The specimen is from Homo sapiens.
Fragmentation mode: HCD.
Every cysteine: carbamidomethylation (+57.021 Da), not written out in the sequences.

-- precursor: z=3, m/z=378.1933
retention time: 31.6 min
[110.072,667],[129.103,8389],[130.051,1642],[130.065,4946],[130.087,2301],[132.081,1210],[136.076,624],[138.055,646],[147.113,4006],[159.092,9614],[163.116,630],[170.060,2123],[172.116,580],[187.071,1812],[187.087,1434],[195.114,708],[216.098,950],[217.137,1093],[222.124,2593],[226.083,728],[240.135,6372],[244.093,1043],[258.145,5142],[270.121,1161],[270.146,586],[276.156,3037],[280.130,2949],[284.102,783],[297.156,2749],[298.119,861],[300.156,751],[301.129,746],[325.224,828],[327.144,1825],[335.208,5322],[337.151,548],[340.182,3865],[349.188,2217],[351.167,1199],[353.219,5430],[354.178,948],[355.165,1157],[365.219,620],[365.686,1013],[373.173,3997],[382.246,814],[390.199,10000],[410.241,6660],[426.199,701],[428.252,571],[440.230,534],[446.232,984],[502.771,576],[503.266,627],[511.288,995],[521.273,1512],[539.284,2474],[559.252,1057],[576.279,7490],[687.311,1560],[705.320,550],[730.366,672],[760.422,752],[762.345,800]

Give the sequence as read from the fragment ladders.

With m/z 378.1933 and charge 3+, the precursor has a neutral mass of 1131.558 Da.

The y ladder begins at 19.018 (water plus a proton) and is read from the C-terminus:
y1 147.113: +128.095 = K
y2 276.156: +129.043 = E
y3 390.199: +114.043 = N
y4 576.279: +186.080 = W
y5 705.320: +129.041 = E
y6 762.345: +57.025 = G
Difference between MH+ and the last y ion: 370.22 = residues not identified by this step

The b-ion series, read from the N-terminus, with a start of 1.007 (one proton):
b2 258.145: +257.138 = a gap (could be E + K, or R + T, in either order)
b4 428.252: +170.107 = a gap (could be A + V, or G + L/I, in either order)

Across the two ladders, b 258.145 to the complement of y 762.345: 113.08 = L/I

Together the steps give [257.138]LGEWNEK, with each open stretch written as its mass. I and L are not distinguished.

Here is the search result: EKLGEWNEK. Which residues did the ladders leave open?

257.138 Da is EK, whose residues add up to 257.138.
The peptide's calculated mass is 1131.556 Da.

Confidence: very strong, 99%
Annotation: 129.103 is y1-H2O; 130.087 is y1-NH3; 147.113 is y1; 159.092 is immonium W; 187.071 is internal GE; 187.087 is y3-NH3^2+; 216.098 is internal NE-CO; 226.083 is internal NE-H2O; 240.135 is b2-H2O; 244.093 is internal NE; 258.145 is b2; 270.146 is b5-H2O^2+; 276.156 is y2; 280.130 is y4-NH3^2+; 300.156 is internal LGE; 301.129 is internal WN; 353.219 is b3-H2O; 373.173 is y3-NH3; 390.199 is y3; 410.241 is b4-H2O; 428.252 is b4; 539.284 is b5-H2O; 559.252 is y4-NH3; 576.279 is y4; 687.311 is y5-H2O; 705.320 is y5; 762.345 is y6